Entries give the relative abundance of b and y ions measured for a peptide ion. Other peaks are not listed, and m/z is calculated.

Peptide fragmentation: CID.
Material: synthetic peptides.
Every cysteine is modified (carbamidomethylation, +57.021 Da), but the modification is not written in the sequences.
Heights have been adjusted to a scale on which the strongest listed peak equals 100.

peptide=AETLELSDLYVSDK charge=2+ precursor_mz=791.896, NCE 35
262.140 4 y2
302.135 5 b3
349.172 35 y3
415.219 5 b4
420.211 1 y7++
448.240 25 y4
520.269 1 y9++
544.261 14 b5
584.790 1 y10++
611.304 40 y5
641.332 2 y11++
657.345 25 b6
691.856 19 y12++
724.388 15 y6
744.377 13 b7
756.377 1 y13++
839.415 44 y7
859.404 8 b8
926.447 100 y8
972.488 19 b9
1039.531 69 y9
1135.552 20 b10
1168.573 45 y10
1234.620 30 b11
1281.657 10 y11
1321.652 4 b12
1382.705 9 y12
1436.679 3 b13
1511.748 1 y13

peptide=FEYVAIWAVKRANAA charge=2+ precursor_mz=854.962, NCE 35
275.135 1 y3
277.118 10 b2
346.172 1 y4
365.222 1 y7++
400.741 1 y8++
440.182 19 b3
502.273 27 y5
539.250 6 b4
550.322 2 y10++
585.841 12 y11++
604.329 1 b10++
610.287 16 b5
630.368 28 y6
635.375 12 y12++
682.380 9 b11++
716.907 37 y13++
717.898 10 b12++
723.371 12 b6
729.437 28 y7
774.920 21 b13++
781.428 5 y14++
800.474 50 y8
810.438 22 b14++
909.451 9 b7
980.488 10 b8
986.553 100 y9
1079.556 8 b9
1099.637 36 y10
1170.674 33 y11
1207.651 1 b10
1269.743 6 y12
1363.752 4 b11
1432.806 4 y13
1434.789 2 b12
1548.832 1 b13

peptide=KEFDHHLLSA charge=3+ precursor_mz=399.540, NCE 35
177.087 28 y2
203.110 1 b3++
258.145 1 b2
270.661 1 y5++
290.171 2 y3
329.153 6 b5++
339.190 2 y6++
396.704 1 y7++
397.683 1 b6++
403.255 1 y4
405.213 1 b3
454.225 16 b7++
470.238 1 y8++
510.767 100 b8++
520.240 3 b4
534.759 4 y9++
540.314 2 y5
554.283 53 b9++
657.299 1 b5
677.373 1 y6
792.400 1 y7
794.358 1 b6
907.442 1 b7
1020.526 1 b8

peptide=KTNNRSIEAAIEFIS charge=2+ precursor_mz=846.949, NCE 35
344.193 1 b3
366.202 1 y3
458.236 1 b4
472.251 1 b8++
495.245 1 y4
507.770 1 b9++
543.289 4 b10++
599.831 7 b11++
608.329 4 y5
614.337 2 b5
618.335 1 y11++
664.352 24 b12++
675.357 1 y12++
679.366 1 y6
701.369 2 b6
732.378 1 y13++
737.886 72 b13++
750.403 2 y7
794.428 100 b14++
814.453 6 b7
879.446 1 y8
943.496 8 b8
992.530 1 y9
1014.533 6 b9
1079.562 1 y10
1085.570 8 b10
1198.654 10 b11
1235.663 1 y11
1327.696 3 b12
1349.706 1 y12
1463.749 1 y13
1474.765 1 b13
1564.797 1 y14

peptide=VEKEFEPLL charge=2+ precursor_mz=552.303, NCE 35
229.118 17 b2
245.186 10 y2
317.166 1 b5++
342.239 82 y3
357.213 3 b3
430.213 36 b7++
438.247 1 y7++
471.281 21 y4
486.755 81 b8++
502.769 1 y8++
618.350 2 y5
633.324 28 b5
747.392 4 y6
762.367 100 b6
859.420 5 b7
875.487 46 y7
972.504 23 b8
1004.530 5 y8

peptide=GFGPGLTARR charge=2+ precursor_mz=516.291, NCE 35
175.119 28 y1
205.097 9 b2
262.119 6 b3
308.698 3 y5++
331.220 5 y2
337.209 4 y6++
359.171 2 b4
385.735 62 y7++
402.257 8 y3
414.246 100 y8++
416.193 4 b5
429.235 2 b9++
487.780 22 y9++
503.305 17 y4
529.277 4 b6
616.389 6 y5
630.325 2 b7
673.410 5 y6
701.362 1 b8
770.463 5 y7
827.485 5 y8
857.463 49 b9
974.553 1 y9

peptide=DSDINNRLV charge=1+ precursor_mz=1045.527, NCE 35
318.093 1 b3
387.271 1 y3
431.177 1 b4
501.314 2 y4
545.220 1 b5
615.357 2 y5
659.263 1 b6
728.441 100 y6
815.364 15 b7
843.468 4 y7
928.448 9 b8
930.500 96 y8

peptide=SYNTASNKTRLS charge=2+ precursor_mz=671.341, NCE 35
219.134 1 y2
251.103 9 b2
365.146 5 b3
375.235 14 y3
403.230 4 y7++
438.749 6 y8++
466.193 9 b4
476.283 40 y4
484.228 2 b9++
489.272 15 y9++
537.230 19 b5
546.294 70 y10++
562.278 100 b10++
618.820 67 b11++
624.262 4 b6
627.826 20 y11++
718.421 26 y6
738.305 2 b7
805.453 83 y7
866.400 3 b8
876.490 55 y8
967.448 7 b9
977.537 29 y9
1091.580 16 y10
1123.549 1 b10
1254.644 1 y11

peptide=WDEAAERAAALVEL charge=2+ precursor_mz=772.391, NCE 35
261.145 10 y2
302.114 2 b2
360.213 19 y3
429.691 1 b7++
431.156 2 b3
465.209 1 b8++
473.297 10 y4
486.280 1 y9++
500.728 2 b9++
502.193 2 b4
521.798 2 y10++
536.246 8 b10++
544.334 10 y5
557.317 8 y11++
573.230 2 b5
592.788 41 b11++
615.371 5 y6
621.838 4 y12++
642.323 71 b12++
686.408 3 y7
702.273 3 b6
706.844 100 b13++
842.509 5 y8
858.374 9 b7
929.411 10 b8
971.552 6 y9
1000.448 42 b9
1042.589 4 y10
1071.485 43 b10
1113.626 4 y11
1184.569 81 b11
1242.669 2 y12
1283.638 69 b12
1357.696 1 y13
1412.680 1 b13

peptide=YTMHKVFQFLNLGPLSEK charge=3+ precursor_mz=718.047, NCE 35
265.118 5 b2
267.112 1 b4++
276.155 6 y2
287.166 1 y5++
315.676 1 y6++
331.160 1 b5++
363.187 8 y3
372.219 2 y7++
396.159 1 b3
429.240 2 y8++
454.228 3 b7++
476.271 2 y4
518.258 7 b8++
533.218 6 b4
559.316 2 y10++
573.324 27 y5
591.792 23 b9++
623.346 3 y11++
630.346 100 y6
648.334 47 b10++
661.313 8 b5
696.880 34 y12++
705.355 27 b11++
743.430 28 y7
760.381 6 b6
761.897 45 b12++
790.408 15 b13++
810.461 13 y14++
838.935 2 b14++
857.473 74 y8
878.991 19 y15++
895.477 10 b15++
907.449 8 b7
938.993 6 b16++
944.511 23 y16++
970.557 41 y9
995.035 11 y17++
1003.514 9 b17++
1035.508 6 b8
1117.625 13 y10
1182.576 4 b9
1245.684 3 y11
1295.661 2 b10
1392.752 1 y12
1409.703 1 b11
1491.821 1 y13
1522.787 1 b12

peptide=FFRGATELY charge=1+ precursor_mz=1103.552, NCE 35
424.208 1 y3
451.245 16 b3
508.267 3 b4
525.255 1 y4
579.304 4 b5
596.293 1 y5
653.314 1 y6
680.352 6 b6
809.394 100 b7
809.415 100 y7
922.478 33 b8
956.484 4 y8

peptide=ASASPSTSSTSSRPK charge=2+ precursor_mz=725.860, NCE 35
230.114 1 b3
244.166 4 y2
317.146 5 b4
381.709 1 y7++
400.267 2 y3
414.198 1 b5
425.225 1 y8++
475.749 2 y9++
487.299 5 y4
501.230 1 b6
519.265 3 y10++
567.791 100 y11++
574.331 10 y5
602.278 7 b7
604.281 1 b13++
611.307 43 y12++
646.826 23 y13++
652.807 3 b14++
675.378 10 y6
689.310 1 b8
690.342 12 y14++
762.410 16 y7
776.342 1 b9
849.442 20 y8
877.390 1 b10
950.490 12 y9
964.422 1 b11
1037.522 10 y10
1051.454 1 b12
1134.575 67 y11
1207.555 14 b13
1221.607 5 y12
1292.644 1 y13
1304.608 1 b14
1379.676 1 y14

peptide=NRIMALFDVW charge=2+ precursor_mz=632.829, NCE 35
205.097 30 y1
271.151 3 b2
304.166 9 y2
350.202 1 b6++
384.235 3 b3
419.193 12 y3
423.736 2 b7++
481.250 24 b8++
515.276 13 b4
530.784 71 b9++
566.261 37 y4
586.313 16 b5
679.345 8 y5
699.397 49 b6
750.382 6 y6
846.465 37 b7
881.423 3 y7
961.492 29 b8
994.507 4 y8
1060.561 100 b9
1150.608 1 y9

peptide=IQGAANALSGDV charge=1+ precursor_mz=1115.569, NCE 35
370.208 2 b4
377.167 2 y4
441.246 3 b5
490.251 5 y5
555.289 7 b6
561.288 4 y6
626.326 21 b7
675.331 14 y7
739.410 47 b8
746.368 13 y8
817.405 4 y9
826.442 18 b9
874.427 52 y10
883.463 13 b10
998.490 100 b11
1002.485 5 y11